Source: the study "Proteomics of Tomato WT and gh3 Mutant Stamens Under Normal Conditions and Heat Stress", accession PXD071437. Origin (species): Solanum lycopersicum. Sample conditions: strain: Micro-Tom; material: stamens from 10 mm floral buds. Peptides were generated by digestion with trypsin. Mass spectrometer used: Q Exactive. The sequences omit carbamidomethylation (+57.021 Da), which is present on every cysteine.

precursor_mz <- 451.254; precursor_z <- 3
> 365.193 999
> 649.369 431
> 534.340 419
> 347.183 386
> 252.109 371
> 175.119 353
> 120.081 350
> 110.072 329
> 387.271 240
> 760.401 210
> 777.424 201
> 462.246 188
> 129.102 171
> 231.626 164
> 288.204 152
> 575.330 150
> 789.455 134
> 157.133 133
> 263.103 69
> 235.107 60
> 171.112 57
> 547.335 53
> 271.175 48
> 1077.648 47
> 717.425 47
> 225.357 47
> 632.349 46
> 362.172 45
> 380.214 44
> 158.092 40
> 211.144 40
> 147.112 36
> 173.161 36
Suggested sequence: HNIPLQDFVIR - very strong, 99%
Modifications: none
Molecular formula: C62H98N18O16
Theoretical neutral mass: 1350.7408 Da
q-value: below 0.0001
From protein: Aspartyl aminopeptidase (A0A3Q7FNP5)
Organism: Solanum lycopersicum
Order taken from the database: H1-N2
Identified fragments:
> 365.193 999 <b3>
> 649.369 431 <y5>
> 534.340 419 <y4>
> 347.183 386 <b3-H2O>
> 252.109 371 <b2>
> 175.119 353 <y1>
> 120.081 350 <immonium F>
> 110.072 329 <immonium H>
> 387.271 240 <y3>
> 760.401 210 <y6-NH3>
> 777.424 201 <y6>
> 462.246 188 <b4>
> 129.102 171 <?>
> 231.626 164 <b4++>
> 288.204 152 <y2>
> 575.330 150 <b5>
> 789.455 134 <?>
> 157.133 133 <?>
> 263.103 69 <DF internal>
> 235.107 60 <DF-CO internal>
> 171.112 57 <?>
> 547.335 53 <a5>
> 271.175 48 <y2-NH3>
> 1077.648 47 <?>
> 717.425 47 <?>
> 225.357 47 <?>
> 632.349 46 <?>
> 362.172 45 <DFV internal>
> 380.214 44 <y6-H2O++>
> 158.092 40 <y1-NH3>
> 211.144 40 <IP internal>
> 147.112 36 <?>
> 173.161 36 <?>